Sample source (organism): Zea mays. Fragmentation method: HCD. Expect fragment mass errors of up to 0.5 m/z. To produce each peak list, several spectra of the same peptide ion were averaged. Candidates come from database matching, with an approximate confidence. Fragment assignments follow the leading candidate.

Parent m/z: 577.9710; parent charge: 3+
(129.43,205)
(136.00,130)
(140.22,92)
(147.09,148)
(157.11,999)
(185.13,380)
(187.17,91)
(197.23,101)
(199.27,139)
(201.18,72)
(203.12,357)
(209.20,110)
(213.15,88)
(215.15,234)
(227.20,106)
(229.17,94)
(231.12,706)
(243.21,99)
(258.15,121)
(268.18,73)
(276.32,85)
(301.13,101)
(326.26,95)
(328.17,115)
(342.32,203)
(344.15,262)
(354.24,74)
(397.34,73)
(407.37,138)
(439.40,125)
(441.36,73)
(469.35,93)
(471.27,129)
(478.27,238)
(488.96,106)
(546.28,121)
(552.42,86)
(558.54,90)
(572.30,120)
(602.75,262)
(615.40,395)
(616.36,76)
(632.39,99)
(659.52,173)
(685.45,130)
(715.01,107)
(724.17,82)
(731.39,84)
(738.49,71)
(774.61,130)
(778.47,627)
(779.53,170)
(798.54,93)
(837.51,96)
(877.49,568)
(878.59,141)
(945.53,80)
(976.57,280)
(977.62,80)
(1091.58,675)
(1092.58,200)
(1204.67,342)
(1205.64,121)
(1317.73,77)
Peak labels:
imm Y 136.00
y1 147.09
a2 157.11
b2 185.13
a3 or y2-H2O 258.15
b3-H2O 268.18
y2 276.32
y8^3 326.26
b4-H2O 397.34
y3 407.37
y7^2 439.40
y4 478.27
y8^2 488.96
y9^2 546.28
prec-H2O^3 572.30
y10^2 602.75
y5 615.40
y5+i 616.36
y11^2 659.52
y12-H2O^2 715.01
y12^2 724.17
b7-H2O 738.49
y13^2 774.61
y6 778.47
y6+i 779.53
b8-H2O 837.51
y7 877.49
y7+i 878.59
y8 976.57
y8+i 977.62
y9 1091.58
y9+i 1092.58
y10 1204.67
y10+i 1205.64
y11 1317.73
Top candidate: ALTEILDVVYHAMEK
Confidence: firm, 99%
Modifications: none | Elemental formula: C78H126N18O24S | Explained intensity: 64%